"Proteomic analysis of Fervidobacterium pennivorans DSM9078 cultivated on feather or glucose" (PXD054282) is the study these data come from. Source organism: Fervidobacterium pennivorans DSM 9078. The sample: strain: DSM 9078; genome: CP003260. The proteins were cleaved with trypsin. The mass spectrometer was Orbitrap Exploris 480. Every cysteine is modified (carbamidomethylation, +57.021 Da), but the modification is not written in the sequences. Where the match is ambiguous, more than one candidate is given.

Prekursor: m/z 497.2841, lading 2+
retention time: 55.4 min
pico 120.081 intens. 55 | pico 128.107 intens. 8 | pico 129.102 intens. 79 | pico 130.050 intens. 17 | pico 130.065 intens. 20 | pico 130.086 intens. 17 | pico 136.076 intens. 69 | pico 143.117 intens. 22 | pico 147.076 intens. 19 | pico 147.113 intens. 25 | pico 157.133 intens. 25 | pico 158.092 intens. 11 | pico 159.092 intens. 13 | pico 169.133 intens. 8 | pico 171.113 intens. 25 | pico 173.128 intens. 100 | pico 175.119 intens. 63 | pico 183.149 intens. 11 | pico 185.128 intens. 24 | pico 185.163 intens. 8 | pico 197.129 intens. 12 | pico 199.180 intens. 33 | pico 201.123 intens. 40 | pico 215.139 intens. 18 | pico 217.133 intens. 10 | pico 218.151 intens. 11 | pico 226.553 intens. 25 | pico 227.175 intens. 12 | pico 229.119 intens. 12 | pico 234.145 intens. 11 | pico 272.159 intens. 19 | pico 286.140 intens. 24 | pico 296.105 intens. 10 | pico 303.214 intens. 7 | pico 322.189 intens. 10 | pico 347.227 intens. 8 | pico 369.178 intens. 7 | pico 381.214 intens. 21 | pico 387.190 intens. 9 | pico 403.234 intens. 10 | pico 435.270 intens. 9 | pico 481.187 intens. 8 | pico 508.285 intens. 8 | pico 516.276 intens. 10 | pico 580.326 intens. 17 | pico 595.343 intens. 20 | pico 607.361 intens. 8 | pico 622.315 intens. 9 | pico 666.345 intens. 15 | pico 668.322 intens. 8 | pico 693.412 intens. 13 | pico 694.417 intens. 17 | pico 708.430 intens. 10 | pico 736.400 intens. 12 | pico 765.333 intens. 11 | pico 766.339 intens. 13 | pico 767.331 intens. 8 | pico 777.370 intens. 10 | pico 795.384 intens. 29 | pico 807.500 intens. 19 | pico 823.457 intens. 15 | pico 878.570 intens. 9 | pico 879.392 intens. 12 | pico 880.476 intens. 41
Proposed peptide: LGDITLYAK
Estimated probability: 0.99
Mods: none; Share of listed intensity explained: 33%; Bonds covered: 7 of 8; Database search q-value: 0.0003; From protein: D-alanyl-D-alanine carboxypeptidase (Penicillin-binding protein 4) (Ferpe_1644, H9UDV9); Species: Fervidobacterium pennivorans
Peak identities: 129.102 y1-H2O; 136.076 imm Y; 880.476 y8; 201.123 y2-NH3; 147.113 y1; 171.113 b2; 286.140 b3; 143.117 a2; 381.214 y3; 595.343 y5; 130.086 y1-NH3; 823.457 y7; 218.151 y2; 708.430 y6
Likely interfering peptide: SGLEVYGIR, charge 2, m/z 497.27; its peaks: 175.119 y1; 387.190 b4; 508.285 y4; 607.361 y5; 736.400 y6